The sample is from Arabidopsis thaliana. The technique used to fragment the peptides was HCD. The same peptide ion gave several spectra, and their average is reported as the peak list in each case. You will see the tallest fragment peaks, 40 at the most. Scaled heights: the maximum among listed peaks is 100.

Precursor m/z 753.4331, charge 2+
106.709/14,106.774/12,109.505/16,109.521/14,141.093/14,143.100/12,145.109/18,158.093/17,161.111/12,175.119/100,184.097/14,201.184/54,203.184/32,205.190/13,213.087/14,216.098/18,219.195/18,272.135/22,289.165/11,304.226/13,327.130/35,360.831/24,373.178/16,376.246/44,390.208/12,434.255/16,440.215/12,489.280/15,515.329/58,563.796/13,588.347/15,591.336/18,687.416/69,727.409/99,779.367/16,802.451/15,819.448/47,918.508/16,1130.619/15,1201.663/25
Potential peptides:
#1 [iTRAQ8plex]-ASQLDVVVTNR: 0.99
Modifications: an iTRAQ 8-plex tag on the N-terminus
Molecular formula: C57[13C]7H112N19[15N]O21
Calculated monoisotopic mass: 1504.8516 Da
Intensity explained: 44%
Residues whose order the peaks leave open: S2-Q3
Peaks accounted for: 158.093 is y1-NH3; 175.119 is y1; 216.098 is int SQ; 272.135 is y2-NH3; 289.165 is y2; 373.178 is y3-NH3; 376.246 is b1; 390.208 is y3; 489.280 is y4; 588.347 is y5; 591.336 is b3; 687.416 is y6; 802.451 is y7; 819.448 is b5; 918.508 is b6; 1130.619 is y10